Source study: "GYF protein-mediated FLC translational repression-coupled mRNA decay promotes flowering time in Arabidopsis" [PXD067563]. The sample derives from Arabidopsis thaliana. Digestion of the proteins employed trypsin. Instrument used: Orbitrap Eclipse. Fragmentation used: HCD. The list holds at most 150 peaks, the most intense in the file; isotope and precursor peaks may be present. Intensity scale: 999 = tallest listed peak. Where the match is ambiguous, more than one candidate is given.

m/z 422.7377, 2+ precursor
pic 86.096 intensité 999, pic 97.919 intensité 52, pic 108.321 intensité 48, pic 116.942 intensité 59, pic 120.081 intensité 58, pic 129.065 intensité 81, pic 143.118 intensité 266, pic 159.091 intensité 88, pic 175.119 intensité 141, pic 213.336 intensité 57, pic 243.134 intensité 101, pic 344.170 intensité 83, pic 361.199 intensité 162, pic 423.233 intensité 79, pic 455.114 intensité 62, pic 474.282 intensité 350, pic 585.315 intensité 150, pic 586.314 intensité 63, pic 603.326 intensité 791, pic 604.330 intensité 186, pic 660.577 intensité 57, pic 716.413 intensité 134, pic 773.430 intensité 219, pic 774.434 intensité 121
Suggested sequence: AGIEIWR
P(correct): 99%
PTMs: none | Chemical formula: C39H61N11O10 | Theoretical neutral mass: 843.4603 Da | Precursor error: +0.7 ppm | Intensity explained: 83% | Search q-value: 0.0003 | Order not fixed by the main ion series: none
Interpreted peaks: Imm-L/I = 86.096 | b2 = 129.065 | Imm-W = 159.091 | y1 = 175.119 | int IE = 243.134 | y2-17 = 344.170 | y2 = 361.199 | y3 = 474.282 | y4-18 = 585.315 | y4-18 isotope = 586.314 | y4 = 603.326 | y4 isotope = 604.330 | y5 = 716.413 | y6 = 773.430 | y6 isotope = 774.434